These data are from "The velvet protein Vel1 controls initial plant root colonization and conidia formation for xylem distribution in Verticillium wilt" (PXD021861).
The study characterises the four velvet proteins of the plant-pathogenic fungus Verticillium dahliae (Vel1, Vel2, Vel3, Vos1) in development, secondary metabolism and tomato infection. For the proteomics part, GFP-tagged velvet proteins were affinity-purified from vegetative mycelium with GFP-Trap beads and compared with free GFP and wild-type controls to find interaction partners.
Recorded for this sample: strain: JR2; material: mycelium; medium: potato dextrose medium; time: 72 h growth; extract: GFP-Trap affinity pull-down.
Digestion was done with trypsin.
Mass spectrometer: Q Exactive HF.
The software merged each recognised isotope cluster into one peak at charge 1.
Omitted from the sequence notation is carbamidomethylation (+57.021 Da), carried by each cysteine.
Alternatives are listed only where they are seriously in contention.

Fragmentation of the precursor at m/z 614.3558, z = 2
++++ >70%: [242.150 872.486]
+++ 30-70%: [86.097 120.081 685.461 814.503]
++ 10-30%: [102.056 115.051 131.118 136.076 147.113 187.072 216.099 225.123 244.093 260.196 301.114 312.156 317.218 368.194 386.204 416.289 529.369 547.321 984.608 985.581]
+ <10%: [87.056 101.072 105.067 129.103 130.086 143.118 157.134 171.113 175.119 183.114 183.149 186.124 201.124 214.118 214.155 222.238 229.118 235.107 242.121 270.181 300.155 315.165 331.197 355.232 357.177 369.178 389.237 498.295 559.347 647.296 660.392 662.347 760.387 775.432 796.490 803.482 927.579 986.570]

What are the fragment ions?
m/z 86.097: imm(L/I)
m/z 87.056: a2
m/z 102.056: imm(E)
m/z 115.051: b2
m/z 129.103: y1-H2O
m/z 130.086: y1-NH3
m/z 147.113: y1
m/z 216.099: a3
m/z 244.093: b3
m/z 260.196: y2
m/z 270.181: int(GVL)
m/z 300.155: int(EGL)
m/z 301.114: b4
m/z 317.218: y3
m/z 357.177: int(GEGL)
m/z 416.289: y4
m/z 529.369: y5
m/z 685.461: y7
m/z 796.490: y8-H2O
m/z 814.503: y8
m/z 927.579: y9
m/z 984.608: y10

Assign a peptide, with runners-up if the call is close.
- GGEGLEGVLVGLK - 0.90

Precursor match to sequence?
With a calculated m/z of 614.3508, the error comes to +8.1 ppm.

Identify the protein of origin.
Enoyl reductase (ER) domain-containing protein (BJF96_g8465, A0A2J8CT75), residues 325 to 337.